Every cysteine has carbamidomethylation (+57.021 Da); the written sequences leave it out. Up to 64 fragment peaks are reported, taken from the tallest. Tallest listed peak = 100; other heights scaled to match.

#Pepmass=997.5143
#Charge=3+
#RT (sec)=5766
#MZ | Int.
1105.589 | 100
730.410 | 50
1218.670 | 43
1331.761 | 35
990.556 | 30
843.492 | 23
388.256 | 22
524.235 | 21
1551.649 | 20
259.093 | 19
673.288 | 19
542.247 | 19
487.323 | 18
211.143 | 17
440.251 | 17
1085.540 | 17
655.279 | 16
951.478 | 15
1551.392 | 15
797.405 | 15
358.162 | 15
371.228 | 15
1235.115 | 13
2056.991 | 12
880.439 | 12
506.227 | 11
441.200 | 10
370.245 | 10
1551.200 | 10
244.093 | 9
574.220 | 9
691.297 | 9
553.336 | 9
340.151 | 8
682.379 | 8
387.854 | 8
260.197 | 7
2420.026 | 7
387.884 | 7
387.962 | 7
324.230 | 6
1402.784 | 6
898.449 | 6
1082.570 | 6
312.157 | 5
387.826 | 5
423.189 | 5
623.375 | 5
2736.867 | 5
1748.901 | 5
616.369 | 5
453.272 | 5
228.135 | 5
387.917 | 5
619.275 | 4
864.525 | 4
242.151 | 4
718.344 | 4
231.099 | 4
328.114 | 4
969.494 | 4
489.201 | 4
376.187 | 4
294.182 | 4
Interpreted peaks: [(1105.589, "y9"), (730.410, "y6"), (1218.670, "y10"), (1331.761, "y11"), (990.556, "y8"), (843.492, "y7"), (388.256, "y3"), (259.093, "b2"), (673.288, "b6-H2O"), (542.247, "b5-H2O"), (487.323, "y4"), (440.251, "internal-PTIQ"), (358.162, "b3"), (371.228, "y3-NH3"), (441.200, "b4-H2O"), (370.245, "y3-H2O"), (244.093, "internal-NE"), (691.297, "b6"), (553.336, "internal-PTIQL"), (340.151, "b3-H2O"), (682.379, "internal-PTIQLE"), (260.197, "y2"), (1402.784, "y12"), (616.369, "y5"), (228.135, "internal-IN"), (242.151, "internal-IQ"), (231.099, "a2"), (376.187, "internal-IDF")]
Possible identities: {"EEVTTMPTIQLEDTALIDFINEVQLK": 0.99}
Formula: C132H216N30O46S
Calculated mass: 2989.5206 Da
Error: +0.2 ppm
Share of listed intensity explained: 62%
Bond coverage: 14 of 25
Protein match: 5'-nucleotidase, C-terminal domain protein (Modular protein) (FUT82_02800, A0A0B7GW18)
Position in protein: 383-408
Observed mass: 2989.521 Da

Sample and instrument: Conditions of this sample: organism: Treponema phagedenis; material: cell pellet. Digestion: trypsin. Run on Q Exactive.